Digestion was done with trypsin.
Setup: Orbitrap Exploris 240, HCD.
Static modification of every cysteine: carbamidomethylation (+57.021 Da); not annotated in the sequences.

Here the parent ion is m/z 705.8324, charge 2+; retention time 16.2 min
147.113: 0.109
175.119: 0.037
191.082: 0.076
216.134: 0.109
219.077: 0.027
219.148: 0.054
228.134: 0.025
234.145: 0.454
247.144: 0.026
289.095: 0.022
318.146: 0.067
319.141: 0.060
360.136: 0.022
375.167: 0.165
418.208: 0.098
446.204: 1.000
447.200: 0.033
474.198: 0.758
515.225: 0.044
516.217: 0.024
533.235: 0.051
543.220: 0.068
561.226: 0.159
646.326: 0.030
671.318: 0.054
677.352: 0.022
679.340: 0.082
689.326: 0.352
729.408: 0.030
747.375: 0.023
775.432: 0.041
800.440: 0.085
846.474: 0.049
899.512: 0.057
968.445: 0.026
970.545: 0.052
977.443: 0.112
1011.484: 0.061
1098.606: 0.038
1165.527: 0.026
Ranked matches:
#1 DGDNYATLNTAQK 0.90
Mods: none
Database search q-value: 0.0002
Neutral mass: 1409.650 Da
Stretches of unproven order: D1-Y5, T7-Q12
Ions assigned: y1 at 147.113, y8 at 846.474, y7 at 775.432